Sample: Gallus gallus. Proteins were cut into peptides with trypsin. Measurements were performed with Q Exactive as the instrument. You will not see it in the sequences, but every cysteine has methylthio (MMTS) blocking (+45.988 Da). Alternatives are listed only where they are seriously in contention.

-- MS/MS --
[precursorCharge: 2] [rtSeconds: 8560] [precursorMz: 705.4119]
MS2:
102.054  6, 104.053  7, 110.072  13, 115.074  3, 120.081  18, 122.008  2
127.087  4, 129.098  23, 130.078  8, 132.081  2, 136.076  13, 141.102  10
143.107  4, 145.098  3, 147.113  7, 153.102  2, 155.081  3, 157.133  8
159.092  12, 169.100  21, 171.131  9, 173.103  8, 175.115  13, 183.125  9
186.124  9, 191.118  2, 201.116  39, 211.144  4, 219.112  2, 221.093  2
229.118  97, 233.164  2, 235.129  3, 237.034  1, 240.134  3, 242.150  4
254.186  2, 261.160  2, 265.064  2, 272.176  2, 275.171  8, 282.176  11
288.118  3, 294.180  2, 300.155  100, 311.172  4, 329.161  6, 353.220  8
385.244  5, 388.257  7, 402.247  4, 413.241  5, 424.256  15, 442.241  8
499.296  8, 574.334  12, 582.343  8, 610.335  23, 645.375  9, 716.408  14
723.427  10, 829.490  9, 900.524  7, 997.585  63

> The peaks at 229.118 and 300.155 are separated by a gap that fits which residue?
Gap: 71.037 | Match: alanine (A) | Residue mass: 71.037

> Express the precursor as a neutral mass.
Applying (m/z − 1.00728) × 2 yields 1408.809 Da.

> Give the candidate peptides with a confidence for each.
VEALPAIAAWIQK 0.99

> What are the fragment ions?
147.113	y1
275.171	y2
388.257	y3
574.334	y4
645.375	y5
716.408	y6
829.490	y7
900.524	y8
997.585	y9
499.296	y9^2
229.118	b2
300.155	b3
413.241	b4
385.244	a4
211.144	internal-LP
242.150	internal-IQ
329.161	internal-AAW
353.220	internal-ALPA
424.256	internal-PAIAA
610.335	internal-PAIAAW
102.054	immonium E
159.092	immonium W